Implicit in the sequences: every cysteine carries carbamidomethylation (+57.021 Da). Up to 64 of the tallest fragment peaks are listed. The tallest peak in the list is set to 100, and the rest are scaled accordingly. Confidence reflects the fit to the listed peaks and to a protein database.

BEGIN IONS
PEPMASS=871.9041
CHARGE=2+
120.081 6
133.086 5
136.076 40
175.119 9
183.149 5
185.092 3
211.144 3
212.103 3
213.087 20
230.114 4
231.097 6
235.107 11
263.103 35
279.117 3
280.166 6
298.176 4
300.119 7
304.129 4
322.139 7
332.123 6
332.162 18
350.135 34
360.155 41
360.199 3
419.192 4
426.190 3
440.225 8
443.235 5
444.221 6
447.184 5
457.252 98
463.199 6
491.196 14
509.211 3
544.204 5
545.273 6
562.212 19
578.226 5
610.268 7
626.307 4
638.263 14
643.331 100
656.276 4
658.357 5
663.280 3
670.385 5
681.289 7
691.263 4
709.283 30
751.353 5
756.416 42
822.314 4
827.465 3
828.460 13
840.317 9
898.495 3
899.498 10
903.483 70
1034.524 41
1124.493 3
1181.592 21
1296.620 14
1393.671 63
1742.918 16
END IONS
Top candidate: [Formyl]-AYSPDFMFIWPNAR, moderate, 80%
Observed mass: 1741.794 Da
Annotation:
mz,ion
120.081,imm(F)
136.076,imm(Y)
175.119,y1
185.092,int(SP)
212.103,int(PN)
213.087,int(PD)
235.107,a2
263.103,b2
279.117,int(FM)
300.119,int(SPD)
322.139,a3
332.123,b3-H2O
350.135,b3
360.155,int(PDF)
360.199,y3
419.192,a4
440.225,y4-NH3
447.184,b4
457.252,y4
491.196,int(PDFM)
544.204,b5-H2O
562.212,b5
626.307,y5-NH3
638.263,int(PDFMF)
643.331,y5
681.289,a6
709.283,b6
751.353,int(PDFMFI)
756.416,y6
822.314,b7-H2O
840.317,b7
903.483,y7
1034.524,y8
1181.592,y9
1296.620,y10
1393.671,y11

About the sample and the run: Source species: Arabidopsis thaliana. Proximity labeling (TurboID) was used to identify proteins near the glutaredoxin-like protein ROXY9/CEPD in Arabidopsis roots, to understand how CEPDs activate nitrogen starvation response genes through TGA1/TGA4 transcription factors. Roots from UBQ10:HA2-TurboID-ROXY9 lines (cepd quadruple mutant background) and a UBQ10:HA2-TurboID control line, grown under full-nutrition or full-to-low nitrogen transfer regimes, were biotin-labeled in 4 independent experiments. Conditions of this sample: strain: Col-0; material: root; treatment: biotin 150 µM, 1 h; extract: streptavidin pull-down of biotinylated proteins. The digest was prepared with trypsin. Spectrometer: Q Exactive HF. The peak lists were processed by MaxQuant, which moves fragments of known charge to their 1+ m/z.